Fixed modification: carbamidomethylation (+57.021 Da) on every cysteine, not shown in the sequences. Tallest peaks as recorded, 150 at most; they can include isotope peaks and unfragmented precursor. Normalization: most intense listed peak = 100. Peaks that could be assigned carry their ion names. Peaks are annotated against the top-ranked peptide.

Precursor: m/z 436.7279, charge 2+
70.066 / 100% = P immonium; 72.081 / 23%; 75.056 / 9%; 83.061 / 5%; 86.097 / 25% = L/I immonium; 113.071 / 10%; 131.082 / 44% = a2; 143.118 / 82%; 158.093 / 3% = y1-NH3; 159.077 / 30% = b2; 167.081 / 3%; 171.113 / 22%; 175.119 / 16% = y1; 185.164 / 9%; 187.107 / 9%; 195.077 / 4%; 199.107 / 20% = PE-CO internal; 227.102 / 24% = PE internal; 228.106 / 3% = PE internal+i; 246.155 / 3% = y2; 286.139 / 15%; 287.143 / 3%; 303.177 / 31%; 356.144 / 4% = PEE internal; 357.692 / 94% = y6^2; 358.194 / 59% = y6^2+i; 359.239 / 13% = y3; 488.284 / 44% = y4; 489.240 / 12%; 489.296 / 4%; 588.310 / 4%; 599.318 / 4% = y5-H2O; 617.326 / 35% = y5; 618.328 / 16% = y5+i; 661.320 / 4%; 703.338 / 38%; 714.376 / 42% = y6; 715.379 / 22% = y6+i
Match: ASPEELAR
Reliability: 0.99
Modifications: none
Formula: C36H61N11O14
Calculated monoisotopic mass: 871.4399 Da
Precursor error: +1.5 ppm
Bond coverage: 6 of 7

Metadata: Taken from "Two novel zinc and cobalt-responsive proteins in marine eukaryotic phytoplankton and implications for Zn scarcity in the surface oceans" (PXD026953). Proteins were subjected to digestion with trypsin. Which instrument? Q Exactive.